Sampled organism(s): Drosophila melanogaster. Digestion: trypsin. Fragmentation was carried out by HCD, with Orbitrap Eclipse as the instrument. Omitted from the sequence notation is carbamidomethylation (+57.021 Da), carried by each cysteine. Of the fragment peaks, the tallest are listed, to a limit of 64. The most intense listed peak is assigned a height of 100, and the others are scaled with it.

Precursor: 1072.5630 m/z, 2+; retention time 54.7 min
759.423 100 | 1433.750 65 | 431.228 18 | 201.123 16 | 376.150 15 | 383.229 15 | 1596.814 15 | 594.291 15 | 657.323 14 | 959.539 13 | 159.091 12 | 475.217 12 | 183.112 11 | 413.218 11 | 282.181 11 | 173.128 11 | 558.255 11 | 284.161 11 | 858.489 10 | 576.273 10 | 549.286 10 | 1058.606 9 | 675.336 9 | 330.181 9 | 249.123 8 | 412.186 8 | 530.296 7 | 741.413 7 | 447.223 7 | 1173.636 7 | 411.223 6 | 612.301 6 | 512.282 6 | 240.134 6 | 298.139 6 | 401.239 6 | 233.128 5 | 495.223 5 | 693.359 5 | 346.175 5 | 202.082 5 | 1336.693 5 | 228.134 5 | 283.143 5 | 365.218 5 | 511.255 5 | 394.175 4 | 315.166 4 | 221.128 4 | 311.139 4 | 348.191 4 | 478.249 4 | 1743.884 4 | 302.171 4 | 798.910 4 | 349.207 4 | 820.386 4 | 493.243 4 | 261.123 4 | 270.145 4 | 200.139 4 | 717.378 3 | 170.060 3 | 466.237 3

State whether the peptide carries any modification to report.
No.

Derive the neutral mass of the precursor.
Mass (neutral) 2143.111 Da, computed as (m/z − 1.00728) × 2.

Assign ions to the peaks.
y3 +TTK 349.207
y4 +E 478.249
y5 +A 549.286
y7 +PI 759.423
y8 +V 858.489
y9 +T 959.539
y10 +V 1058.606
y11 +D 1173.636
y12 +Y 1336.693
y13 +P 1433.750
y13++ 717.378
y14 +Y 1596.814
y14++ 798.910
y15 +F 1743.884
b2 +VT 201.123
b4 +VT 401.239
y7-H2O 741.413
b2-H2O 183.112
b3-H2O 282.181
b4-H2O 383.229
b5-H2O 530.296
b6-H2O 693.359
a2 173.128
internal TF-CO 221.128
internal YP-CO 233.128
internal TF 249.123
internal YP 261.123
internal FY-CO 283.143
internal TVT-H2O 284.161
internal TVT 302.171
internal FY 311.139
internal VTF-H2O 330.181
internal VTF 348.191
internal PYD 376.150
internal TFY-H2O 394.175
internal PIAE 411.223
internal TFY 412.186
internal PYDV 475.217
internal VTFY 511.255
internal PYDVTV 675.336

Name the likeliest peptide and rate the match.
VTVTFYPYDVTVPIAETTK, probability 99%

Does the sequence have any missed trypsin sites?
There are none.

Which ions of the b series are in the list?
b2 and b4.

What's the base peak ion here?
For m/z 759.423, the assignment is y7: the last 7 residues (PIAETTK), charge 1+.